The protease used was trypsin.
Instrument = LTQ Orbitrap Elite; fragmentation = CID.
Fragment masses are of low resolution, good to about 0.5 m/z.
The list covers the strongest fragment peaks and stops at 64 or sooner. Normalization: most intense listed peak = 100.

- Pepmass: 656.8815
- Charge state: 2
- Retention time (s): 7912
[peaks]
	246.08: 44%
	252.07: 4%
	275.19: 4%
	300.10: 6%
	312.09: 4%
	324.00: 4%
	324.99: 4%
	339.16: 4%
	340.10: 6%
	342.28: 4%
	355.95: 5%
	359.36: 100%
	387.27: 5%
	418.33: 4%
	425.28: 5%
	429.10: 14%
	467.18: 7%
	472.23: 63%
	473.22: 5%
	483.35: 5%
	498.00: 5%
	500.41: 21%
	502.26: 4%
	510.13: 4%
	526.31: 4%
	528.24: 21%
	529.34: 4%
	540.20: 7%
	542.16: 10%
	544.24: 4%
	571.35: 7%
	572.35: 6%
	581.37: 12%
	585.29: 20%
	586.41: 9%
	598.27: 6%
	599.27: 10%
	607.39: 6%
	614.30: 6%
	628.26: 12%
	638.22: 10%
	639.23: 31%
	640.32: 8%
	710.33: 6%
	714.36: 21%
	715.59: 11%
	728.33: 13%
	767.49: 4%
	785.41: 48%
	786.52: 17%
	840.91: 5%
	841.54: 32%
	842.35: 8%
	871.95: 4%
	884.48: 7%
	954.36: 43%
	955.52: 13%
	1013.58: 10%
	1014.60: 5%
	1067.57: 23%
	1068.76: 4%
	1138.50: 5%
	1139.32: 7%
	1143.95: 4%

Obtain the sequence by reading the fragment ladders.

A neutral mass of 1311.748 Da follows from the precursor at m/z 656.8815 with charge 2+.

For the y series, read from the C-terminus and start from water plus a proton (19.018):
y2 246.08: +227.06 = a gap that could be A + R, or K/Q + V, or L/I + N
y3 359.36: +113.28 = L/I
y4 472.23: +112.87 = L/I
y5 585.29: +113.06 = L/I
y6 714.36: +129.07 = E
y7 785.41: +71.05 = A
y8 884.48: +99.07 = V
y9 1013.58: +129.10 = E
MH+ - last y ion: 299.18 = a gap that could be L/I + W

In the b series, reading runs from the N-terminus and begins at a proton (1.007):
b 300.10: +299.09 = a gap that could be L/I + W
b 429.10: +129.00 = E
b 528.24: +99.14 = V
b 599.27: +71.03 = A
b 728.33: +129.06 = E
b 841.54: +113.21 = L/I
b 954.36: +112.82 = L/I
b 1067.57: +113.21 = L/I
b 1138.50: +70.93 = A
Gap from the last b ion to MH+ - H2O: 156.25 = R

Combined: (299.09 Da)EVAELLLAR. These steps give only the mass of each gap. Each L may be isoleucine.

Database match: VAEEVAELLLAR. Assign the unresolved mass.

299.09 = VAE (calculated 299.148)
Whole peptide: calculated 1311.740 Da, measured 1311.748.

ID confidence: near certain, 99%
Explained peaks: y2 at 246.08; y3 at 359.36; y4 at 472.23; y5 at 585.29; y6 at 714.36; y7 at 785.41; y8 at 884.48; y9 at 1013.58; y11++ at 607.39; b3 at 300.10; b4 at 429.10; b5 at 528.24; b6 at 599.27; b7 at 728.33; b8 at 841.54; b9 at 954.36; b10 at 1067.57; b11 at 1138.50; y7-H2O at 767.49; b5-H2O at 510.13; b6-H2O at 581.37; b7-H2O at 710.33; y4 isotope at 473.22; b5 isotope at 529.34; y5 isotope at 586.41; y7 isotope at 786.52; b8 isotope at 842.35; b9 isotope at 955.52; y9 isotope at 1014.60; b10 isotope at 1068.76